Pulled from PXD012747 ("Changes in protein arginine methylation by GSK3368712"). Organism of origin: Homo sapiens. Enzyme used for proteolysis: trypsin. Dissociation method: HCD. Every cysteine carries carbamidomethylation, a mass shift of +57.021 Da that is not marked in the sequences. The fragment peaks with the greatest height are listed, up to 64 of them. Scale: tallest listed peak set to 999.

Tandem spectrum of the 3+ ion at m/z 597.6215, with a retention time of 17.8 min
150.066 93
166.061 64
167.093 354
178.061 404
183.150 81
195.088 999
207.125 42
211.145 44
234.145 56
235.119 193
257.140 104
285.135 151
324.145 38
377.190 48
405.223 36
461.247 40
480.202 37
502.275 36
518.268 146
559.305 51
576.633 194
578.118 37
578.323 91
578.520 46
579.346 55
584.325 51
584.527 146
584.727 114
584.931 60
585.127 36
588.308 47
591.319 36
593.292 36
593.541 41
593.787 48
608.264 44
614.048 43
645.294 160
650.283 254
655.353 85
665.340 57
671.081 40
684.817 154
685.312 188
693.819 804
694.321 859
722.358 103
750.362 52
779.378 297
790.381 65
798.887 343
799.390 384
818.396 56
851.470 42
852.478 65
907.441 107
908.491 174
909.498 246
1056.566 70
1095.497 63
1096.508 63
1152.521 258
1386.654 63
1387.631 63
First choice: GHPIPHGGMQGGFGGQSR(me)
Confidence in the match: 99%
Modified residues: methylation on R18 | Molecular formula: C76H115N27O22S | Precursor error: -0.2 ppm | Explained intensity: 66% | Taxon: Homo sapiens | Neutral mass: 1789.843 Da
Ion assignments: 167.093 [a2] | 183.150 [internal PI-CO] | 195.088 [b2] | 207.125 [internal HP-CO] | 211.145 [internal PI] | 235.119 [internal HP] | 377.190 [b8++] | 405.223 [b4] | 461.247 [y4] | 480.202 [internal PHGGM] | 502.275 [b5] | 518.268 [y5] | 608.264 [internal PHGGMQ] | 645.294 [y13++] | 665.340 [y6] | 684.817 [y14-H2O++] | 685.312 [b15-H2O++] | 693.819 [y14++] | 694.321 [b15++] | 722.358 [y7] | 750.362 [y15++] | 779.378 [y8] | 790.381 [y16-NH3++] | 798.887 [y16++] | 799.390 [y16++ iso1] | 907.441 [y9] | 1095.497 [y11] | 1096.508 [y11 iso1] | 1152.521 [y12] | 1387.631 [b15]